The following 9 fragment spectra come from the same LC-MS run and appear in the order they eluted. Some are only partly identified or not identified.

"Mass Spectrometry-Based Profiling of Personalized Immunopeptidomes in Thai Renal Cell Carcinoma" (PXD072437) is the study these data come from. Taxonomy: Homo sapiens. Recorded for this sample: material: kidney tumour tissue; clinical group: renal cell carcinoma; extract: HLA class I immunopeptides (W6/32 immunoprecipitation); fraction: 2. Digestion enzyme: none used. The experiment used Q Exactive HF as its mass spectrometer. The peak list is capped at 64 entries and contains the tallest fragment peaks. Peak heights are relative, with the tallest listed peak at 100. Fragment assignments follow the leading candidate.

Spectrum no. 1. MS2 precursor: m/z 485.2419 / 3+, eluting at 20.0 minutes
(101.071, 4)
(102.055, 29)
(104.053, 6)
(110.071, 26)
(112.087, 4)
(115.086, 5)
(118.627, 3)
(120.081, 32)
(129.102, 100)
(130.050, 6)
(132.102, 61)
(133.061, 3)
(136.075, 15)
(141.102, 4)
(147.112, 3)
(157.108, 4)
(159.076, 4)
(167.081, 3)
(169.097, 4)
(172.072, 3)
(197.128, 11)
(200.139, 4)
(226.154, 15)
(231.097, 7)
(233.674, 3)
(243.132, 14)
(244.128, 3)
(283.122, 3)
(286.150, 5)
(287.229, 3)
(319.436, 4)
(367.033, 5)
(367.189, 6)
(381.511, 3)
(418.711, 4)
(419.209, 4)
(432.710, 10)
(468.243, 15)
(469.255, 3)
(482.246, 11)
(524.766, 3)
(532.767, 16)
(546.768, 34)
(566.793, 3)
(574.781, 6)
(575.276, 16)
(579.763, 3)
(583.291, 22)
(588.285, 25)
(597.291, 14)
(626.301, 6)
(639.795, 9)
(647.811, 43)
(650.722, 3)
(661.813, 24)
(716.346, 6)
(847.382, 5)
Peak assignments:
- 101.071: imm. Q
- 102.055: imm. E
- 104.053: imm. M
- 112.087: imm. R-NH3
- 132.102: y1
- 136.075: imm. Y
- 243.132: y2-H2O
- 286.150: b2
- 367.189: b5²⁺
- 432.710: b6²⁺
- 482.246: b7²⁺
- 546.768: b8²⁺
- 588.285: b4-NH3
- 597.291: b9²⁺
- 661.813: b10²⁺
- 716.346: b5-NH3
- 847.382: b6-NH3
Peptide call: REYRQMVETEL
Conf.: firm
Other possibilities: -
Calculated monoisotopic mass: 1452.7031 Da; Cleavages seen: 7 of 10; Observed mass: 1452.704 Da; Order taken from the database: R1-E2, Y3-Q5

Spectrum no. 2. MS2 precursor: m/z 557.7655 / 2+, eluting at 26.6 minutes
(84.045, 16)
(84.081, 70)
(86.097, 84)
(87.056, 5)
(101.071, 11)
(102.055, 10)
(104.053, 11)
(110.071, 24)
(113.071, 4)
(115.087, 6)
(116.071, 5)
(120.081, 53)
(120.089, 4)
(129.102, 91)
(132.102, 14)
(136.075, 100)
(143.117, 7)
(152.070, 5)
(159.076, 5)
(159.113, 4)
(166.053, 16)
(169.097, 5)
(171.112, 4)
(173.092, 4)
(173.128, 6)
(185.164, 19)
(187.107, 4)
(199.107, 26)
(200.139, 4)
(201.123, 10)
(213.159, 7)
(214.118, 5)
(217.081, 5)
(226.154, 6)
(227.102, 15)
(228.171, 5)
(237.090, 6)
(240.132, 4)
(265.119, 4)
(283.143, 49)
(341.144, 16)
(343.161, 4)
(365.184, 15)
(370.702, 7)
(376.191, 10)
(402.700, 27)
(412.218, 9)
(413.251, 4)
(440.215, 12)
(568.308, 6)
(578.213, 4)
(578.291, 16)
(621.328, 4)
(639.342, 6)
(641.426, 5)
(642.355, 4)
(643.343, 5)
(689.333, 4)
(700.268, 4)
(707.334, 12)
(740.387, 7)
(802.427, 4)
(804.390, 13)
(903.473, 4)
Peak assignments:
- 84.045: imm. E-H2O
- 84.081: imm. K-NH3
- 87.056: imm. N
- 102.055: imm. E
- 104.053: imm. M
- 120.081: imm. F
- 136.075: imm. Y
- 166.053: y1
- 173.092: y2-CH4SO
- 237.090: y2
- 283.143: a2
- 341.144: int(PEN)
- 343.161: int(ENV)
- 365.184: y3
- 370.702: y7-CH4SO²⁺
- 402.700: y7²⁺
- 413.251: int(NVKA)
- 440.215: int(PENV)
- 568.308: int(PENVK)
- 578.291: y5
- 639.342: int(PENVKA)
- 643.343: y6-CH4SO
- 689.333: y6-H2O
- 707.334: y6
- 740.387: y7-CH4SO
- 804.390: y7
Peptide call: YFPENVKAM(ox)
Conf.: firm
Other possibilities: -
Calculated monoisotopic mass: 1113.5165 Da; Cleavages seen: 6 of 8; Observed mass: 1113.516 Da; Order taken from the database: Y1-F2, N5-V6

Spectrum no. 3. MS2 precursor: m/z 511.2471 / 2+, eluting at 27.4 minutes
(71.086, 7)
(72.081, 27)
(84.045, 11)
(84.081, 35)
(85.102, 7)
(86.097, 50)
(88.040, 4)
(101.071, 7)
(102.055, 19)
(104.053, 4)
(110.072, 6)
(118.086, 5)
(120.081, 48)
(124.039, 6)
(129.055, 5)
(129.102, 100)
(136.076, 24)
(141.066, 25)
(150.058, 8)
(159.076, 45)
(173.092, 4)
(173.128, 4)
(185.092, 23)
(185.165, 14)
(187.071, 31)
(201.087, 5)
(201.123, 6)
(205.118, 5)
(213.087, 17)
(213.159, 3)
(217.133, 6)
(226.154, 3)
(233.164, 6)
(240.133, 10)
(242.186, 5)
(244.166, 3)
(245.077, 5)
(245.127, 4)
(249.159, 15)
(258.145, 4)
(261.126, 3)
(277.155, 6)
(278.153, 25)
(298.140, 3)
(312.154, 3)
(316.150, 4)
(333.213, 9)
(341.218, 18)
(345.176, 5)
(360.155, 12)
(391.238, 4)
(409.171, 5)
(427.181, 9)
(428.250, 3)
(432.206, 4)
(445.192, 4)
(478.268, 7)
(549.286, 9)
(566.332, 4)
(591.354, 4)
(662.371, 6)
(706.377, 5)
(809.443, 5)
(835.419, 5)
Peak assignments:
- 84.045: imm. E-H2O
- 84.081: imm. K-NH3
- 86.097: imm. L/I
- 88.040: imm. D
- 102.055: imm. E
- 104.053: imm. M
- 150.058: y1
- 159.076: a2
- 187.071: b2
- 261.126: y2-NH3
- 278.153: y2
- 298.140: int(DLS-H2O)
- 316.150: int(DLS)
- 345.176: y6-NH3²⁺
- 391.238: y3
- 445.192: int(EDLS)
- 478.268: y4
- 591.354: y5
- 706.377: y6
- 835.419: y7
Peptide call: GEEDLSIKM
Conf.: firm
Other possibilities: -
Calculated monoisotopic mass: 1020.4798 Da; Cleavages seen: 7 of 8; Observed mass: 1020.480 Da; Order taken from the database: G1-E2

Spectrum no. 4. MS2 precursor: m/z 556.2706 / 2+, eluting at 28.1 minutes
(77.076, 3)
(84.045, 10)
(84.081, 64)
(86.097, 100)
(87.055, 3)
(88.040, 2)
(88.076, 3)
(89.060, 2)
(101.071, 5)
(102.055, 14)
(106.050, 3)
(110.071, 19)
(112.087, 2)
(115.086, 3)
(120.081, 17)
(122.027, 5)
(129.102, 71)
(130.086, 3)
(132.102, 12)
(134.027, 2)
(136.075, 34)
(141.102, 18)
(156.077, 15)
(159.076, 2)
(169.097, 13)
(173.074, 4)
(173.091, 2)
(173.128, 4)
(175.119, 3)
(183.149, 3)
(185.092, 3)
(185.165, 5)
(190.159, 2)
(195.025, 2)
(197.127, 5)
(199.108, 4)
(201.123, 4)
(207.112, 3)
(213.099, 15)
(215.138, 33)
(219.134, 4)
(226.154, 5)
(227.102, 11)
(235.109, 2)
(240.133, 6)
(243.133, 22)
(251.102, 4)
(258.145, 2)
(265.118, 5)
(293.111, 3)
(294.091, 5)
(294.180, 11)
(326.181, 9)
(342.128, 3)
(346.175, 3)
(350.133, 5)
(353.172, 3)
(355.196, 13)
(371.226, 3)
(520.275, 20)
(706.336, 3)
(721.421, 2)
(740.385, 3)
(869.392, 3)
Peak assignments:
- 84.045: imm. E-H2O
- 84.081: imm. K-NH3
- 86.097: imm. L/I
- 88.040: imm. D
- 102.055: imm. E
- 120.081: imm. F
- 136.075: imm. Y
- 215.138: a2
- 243.133: b2
- 294.180: y2
- 342.128: int(DPE)
- 350.133: int(YAD)
- 355.196: int(PEK)
- 520.275: y4
- 706.336: y6
Peptide call: LEYADPEKF
Conf.: tentative
Other possibilities: -
Observed mass: 1110.527 Da

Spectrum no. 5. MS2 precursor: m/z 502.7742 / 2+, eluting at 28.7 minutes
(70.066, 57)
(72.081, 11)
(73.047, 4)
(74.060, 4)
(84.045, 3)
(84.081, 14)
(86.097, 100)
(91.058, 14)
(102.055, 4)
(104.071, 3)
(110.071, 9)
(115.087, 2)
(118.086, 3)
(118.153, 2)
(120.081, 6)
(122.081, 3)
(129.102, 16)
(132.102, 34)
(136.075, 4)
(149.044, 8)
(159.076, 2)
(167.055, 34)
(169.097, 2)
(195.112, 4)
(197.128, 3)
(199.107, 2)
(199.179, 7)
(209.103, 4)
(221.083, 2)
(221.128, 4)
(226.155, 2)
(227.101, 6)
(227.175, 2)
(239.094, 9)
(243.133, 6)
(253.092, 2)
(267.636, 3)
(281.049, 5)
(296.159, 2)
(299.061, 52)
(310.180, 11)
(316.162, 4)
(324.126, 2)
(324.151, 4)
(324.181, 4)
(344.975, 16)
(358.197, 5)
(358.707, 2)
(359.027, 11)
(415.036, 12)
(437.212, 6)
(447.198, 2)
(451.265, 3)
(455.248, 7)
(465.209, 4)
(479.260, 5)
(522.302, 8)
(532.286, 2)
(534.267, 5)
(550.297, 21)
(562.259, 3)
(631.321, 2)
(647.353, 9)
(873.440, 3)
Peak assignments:
- 70.066: imm. P
- 84.045: imm. E-H2O
- 86.097: imm. L/I
- 102.055: imm. E
- 110.071: imm. H
- 132.102: y1
- 169.097: int(AP)
- 195.112: int(PP)
- 199.107: int(PE-CO)
- 199.179: a2
- 209.103: int(HA)
- 227.101: int(PE)
- 227.175: b2
- 243.133: y2-H2O
- 253.092: int(DH)
- 324.181: b6²⁺
- 358.197: y3
- 437.212: int(LDHA)
- 451.265: a4
- 455.248: y4
- 479.260: b4
- 522.302: a5
- 532.286: b5-H2O
- 550.297: b5
- 647.353: b6
- 873.440: b8
Peptide call: LLDHAPPEI
Conf.: fair
Other possibilities: -
Observed mass: 1003.534 Da

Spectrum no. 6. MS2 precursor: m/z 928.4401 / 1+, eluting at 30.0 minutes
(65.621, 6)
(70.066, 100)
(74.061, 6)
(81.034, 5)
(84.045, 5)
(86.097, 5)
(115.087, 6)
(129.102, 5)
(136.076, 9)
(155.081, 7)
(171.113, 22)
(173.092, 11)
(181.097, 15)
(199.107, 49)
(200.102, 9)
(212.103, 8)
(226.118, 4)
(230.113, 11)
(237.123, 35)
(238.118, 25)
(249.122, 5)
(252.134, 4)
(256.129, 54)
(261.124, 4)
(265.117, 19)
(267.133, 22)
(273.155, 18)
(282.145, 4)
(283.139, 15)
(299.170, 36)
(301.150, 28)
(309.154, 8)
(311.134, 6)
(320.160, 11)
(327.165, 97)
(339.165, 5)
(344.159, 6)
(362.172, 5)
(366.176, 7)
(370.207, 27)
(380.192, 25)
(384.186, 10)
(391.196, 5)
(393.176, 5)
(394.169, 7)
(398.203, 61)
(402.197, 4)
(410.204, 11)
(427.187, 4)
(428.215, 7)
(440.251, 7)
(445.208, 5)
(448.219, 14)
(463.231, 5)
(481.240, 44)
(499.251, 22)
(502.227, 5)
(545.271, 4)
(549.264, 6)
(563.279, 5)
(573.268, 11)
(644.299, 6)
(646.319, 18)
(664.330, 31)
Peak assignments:
- 70.066: imm. P
- 74.061: a1
- 136.076: imm. Y
- 200.102: int(GAA)
- 212.103: int(TGA-H2O)
- 230.113: int(TGA)
- 237.123: a2
- 238.118: int(PTG-H2O)
- 249.122: y2-H2O
- 256.129: int(PTG)
- 265.117: b2
- 267.133: y2
- 301.150: int(TGAA)
- 320.160: y3-H2O
- 327.165: int(PTGA)
- 362.172: b3
- 391.196: y4-H2O
- 398.203: int(PTGAA)
- 445.208: b4-H2O
- 448.219: y5-H2O
- 499.251: int(PTGAAT)
- 502.227: b5-H2O
- 549.264: y6-H2O
- 573.268: b6-H2O
- 644.299: b7-H2O
- 646.319: y7-H2O
- 664.330: y7
Peptide call: TYPTGAATF
Conf.: good
Other possibilities: -
Calculated monoisotopic mass: 927.4338 Da; Cleavages seen: 3 of 8; Observed mass: 927.433 Da; Order taken from the database: T1-Y2, T4-A7, T8-F9

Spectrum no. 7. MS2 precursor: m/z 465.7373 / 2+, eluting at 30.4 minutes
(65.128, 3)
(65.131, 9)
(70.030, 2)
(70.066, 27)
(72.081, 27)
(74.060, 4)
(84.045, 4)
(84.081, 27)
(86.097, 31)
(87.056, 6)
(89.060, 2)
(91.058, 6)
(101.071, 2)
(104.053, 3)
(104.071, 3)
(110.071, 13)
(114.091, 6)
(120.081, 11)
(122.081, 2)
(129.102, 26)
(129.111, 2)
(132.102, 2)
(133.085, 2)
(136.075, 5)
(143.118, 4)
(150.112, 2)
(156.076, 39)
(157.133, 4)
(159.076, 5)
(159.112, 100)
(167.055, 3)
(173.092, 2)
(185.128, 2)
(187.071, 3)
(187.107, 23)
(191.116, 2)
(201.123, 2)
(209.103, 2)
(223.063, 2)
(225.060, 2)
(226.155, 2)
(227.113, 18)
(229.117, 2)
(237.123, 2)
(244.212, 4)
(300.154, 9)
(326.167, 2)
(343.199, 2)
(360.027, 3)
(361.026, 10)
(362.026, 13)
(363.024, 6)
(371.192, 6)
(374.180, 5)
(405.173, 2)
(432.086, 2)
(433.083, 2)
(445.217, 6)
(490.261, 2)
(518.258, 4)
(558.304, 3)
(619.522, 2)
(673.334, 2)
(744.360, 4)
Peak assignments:
- 72.081: imm. V
- 86.097: imm. L/I
- 110.071: imm. H
- 120.081: imm. F
- 156.076: y1
- 157.133: int(LA-CO)
- 159.076: int(AD-CO)
- 159.112: a2
- 185.128: int(LA)
- 187.071: int(AD)
- 187.107: b2
- 201.123: int(DL-CO)
- 209.103: y2-H2O
- 227.113: y2
- 229.117: int(DL)
- 300.154: int(ADL)
- 371.192: int(ADLA)
- 374.180: y3
- 445.217: y4
- 558.304: y5
- 673.334: y6
- 744.360: y7
Peptide call: SVADLAFAH
Conf.: firm
Other possibilities: -
Calculated monoisotopic mass: 929.4607 Da; Cleavages seen: 7 of 8; Observed mass: 929.460 Da; Order taken from the database: S1-V2

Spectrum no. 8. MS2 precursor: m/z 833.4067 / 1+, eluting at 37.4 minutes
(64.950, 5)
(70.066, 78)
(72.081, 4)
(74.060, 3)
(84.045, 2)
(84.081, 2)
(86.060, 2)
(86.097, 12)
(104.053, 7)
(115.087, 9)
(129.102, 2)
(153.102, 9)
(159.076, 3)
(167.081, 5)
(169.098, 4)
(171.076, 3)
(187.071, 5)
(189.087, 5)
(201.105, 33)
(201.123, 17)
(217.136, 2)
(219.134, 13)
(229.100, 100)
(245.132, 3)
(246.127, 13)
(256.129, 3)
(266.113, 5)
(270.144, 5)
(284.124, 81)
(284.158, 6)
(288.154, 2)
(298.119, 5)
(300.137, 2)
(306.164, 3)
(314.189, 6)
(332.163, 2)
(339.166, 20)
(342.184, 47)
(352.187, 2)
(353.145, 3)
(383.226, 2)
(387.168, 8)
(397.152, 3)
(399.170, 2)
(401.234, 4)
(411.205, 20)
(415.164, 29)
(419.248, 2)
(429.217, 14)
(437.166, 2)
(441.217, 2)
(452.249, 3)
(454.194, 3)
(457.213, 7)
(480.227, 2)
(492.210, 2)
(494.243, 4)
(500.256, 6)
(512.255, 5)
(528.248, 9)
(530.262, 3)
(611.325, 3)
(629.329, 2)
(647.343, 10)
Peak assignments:
- 70.066: imm. P
- 72.081: imm. V
- 74.060: imm. T
- 86.097: imm. L/I
- 104.053: imm. M
- 159.076: a2
- 187.071: b2
- 201.123: y2-H2O
- 219.134: y2
- 256.129: a3
- 284.124: b3
- 288.154: y3-H2O
- 300.137: int(APM)
- 306.164: y3
- 332.163: int(MLS)
- 342.184: int(PML)
- 387.168: a4
- 397.152: b4-H2O
- 401.234: y4-H2O
- 415.164: b4
- 419.248: y4
- 429.217: int(PMLS)
- 500.256: a5
- 528.248: b5
- 530.262: int(PMLST)
- 629.329: y6-H2O
- 647.343: y6
Peptide call: DAPMLSTV
Conf.: firm
Other possibilities: -
Calculated monoisotopic mass: 832.4001 Da; Cleavages seen: 5 of 7; Observed mass: 832.399 Da; Order taken from the database: D1-A2, T7-V8

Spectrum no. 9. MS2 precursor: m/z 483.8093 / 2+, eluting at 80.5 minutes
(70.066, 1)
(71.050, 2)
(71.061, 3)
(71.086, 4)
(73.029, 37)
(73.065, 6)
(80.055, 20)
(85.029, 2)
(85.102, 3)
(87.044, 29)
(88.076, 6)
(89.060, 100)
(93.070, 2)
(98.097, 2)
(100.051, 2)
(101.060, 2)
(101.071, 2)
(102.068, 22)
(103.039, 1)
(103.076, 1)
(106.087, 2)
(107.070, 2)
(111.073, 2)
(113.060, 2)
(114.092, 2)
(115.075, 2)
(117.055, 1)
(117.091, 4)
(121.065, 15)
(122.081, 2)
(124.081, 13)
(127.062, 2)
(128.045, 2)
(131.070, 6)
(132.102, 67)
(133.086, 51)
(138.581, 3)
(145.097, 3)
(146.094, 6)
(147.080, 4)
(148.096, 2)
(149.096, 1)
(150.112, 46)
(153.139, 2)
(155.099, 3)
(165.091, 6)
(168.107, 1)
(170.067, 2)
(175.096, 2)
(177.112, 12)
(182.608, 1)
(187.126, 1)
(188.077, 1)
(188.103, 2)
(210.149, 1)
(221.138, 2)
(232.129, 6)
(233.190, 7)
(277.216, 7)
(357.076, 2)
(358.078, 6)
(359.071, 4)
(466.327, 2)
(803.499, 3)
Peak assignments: no ion series assigned
Peptide call: not identified
Observed mass: 965.604 Da